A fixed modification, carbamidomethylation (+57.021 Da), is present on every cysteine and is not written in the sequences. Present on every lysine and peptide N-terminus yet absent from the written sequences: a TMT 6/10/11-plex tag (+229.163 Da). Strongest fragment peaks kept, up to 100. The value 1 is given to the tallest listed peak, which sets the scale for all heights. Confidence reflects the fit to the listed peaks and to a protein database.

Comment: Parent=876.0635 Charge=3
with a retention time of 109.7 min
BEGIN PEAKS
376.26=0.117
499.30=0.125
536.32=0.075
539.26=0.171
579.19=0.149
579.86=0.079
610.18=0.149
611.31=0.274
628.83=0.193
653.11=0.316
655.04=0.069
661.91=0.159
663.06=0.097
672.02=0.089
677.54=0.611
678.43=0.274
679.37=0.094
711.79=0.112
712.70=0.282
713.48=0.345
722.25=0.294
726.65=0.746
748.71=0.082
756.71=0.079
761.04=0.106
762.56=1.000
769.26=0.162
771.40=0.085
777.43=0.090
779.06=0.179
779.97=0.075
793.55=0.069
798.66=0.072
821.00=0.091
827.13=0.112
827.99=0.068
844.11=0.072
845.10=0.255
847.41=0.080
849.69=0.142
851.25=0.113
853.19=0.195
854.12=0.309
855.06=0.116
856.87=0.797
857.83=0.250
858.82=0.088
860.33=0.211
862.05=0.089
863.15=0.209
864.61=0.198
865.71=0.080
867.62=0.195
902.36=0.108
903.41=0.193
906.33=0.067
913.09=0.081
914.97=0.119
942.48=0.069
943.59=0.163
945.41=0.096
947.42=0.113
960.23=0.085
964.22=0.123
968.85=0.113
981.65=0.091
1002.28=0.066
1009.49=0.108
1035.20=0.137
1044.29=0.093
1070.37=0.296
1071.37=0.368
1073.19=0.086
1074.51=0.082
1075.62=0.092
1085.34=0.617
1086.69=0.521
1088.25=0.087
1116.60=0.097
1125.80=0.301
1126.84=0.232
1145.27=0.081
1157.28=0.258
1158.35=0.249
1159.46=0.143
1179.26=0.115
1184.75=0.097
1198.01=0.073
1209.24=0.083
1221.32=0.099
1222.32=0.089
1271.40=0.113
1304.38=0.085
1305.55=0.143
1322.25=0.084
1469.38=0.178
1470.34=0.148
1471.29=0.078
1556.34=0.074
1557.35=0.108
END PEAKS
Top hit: NADDWENFTFSPAYEASYNR (prob. 0.90)
Modifications: only the fixed ones | Elemental formula: C115[13C]4H161N28[15N]O39 | Error: +2.9 ppm | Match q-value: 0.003 | Protein match: Lysosomal-trafficking regulator (Lyst, P97412) | Order not fixed by the main ion series: N1-E6, F8-T9, P12-A13, Y14-E15, Y18-R20
Assignments: 539.26 -> y4, 579.19 -> y10++, 610.18 -> y5, 653.11 -> y11++, 726.65 -> b10-H2O++, 779.06 -> b11++, 854.12 -> b13-H2O++, 863.15 -> b13++, 902.36 -> y7, 942.48 -> b6-H2O, 960.23 -> b6, 1070.37 -> y9, 1074.51 -> b7, 1088.25 -> b17++, 1305.55 -> b9-NH3

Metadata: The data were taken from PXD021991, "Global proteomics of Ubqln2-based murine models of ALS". Organisms in this study: Homo sapiens and Mus musculus. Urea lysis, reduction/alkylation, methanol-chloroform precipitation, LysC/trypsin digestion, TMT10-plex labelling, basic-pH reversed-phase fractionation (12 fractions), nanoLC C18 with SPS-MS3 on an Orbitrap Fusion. Cleaved with trypsin. The method of fragmentation was CID. Low-resolution MS/MS; allow 0.5 m/z on fragment masses.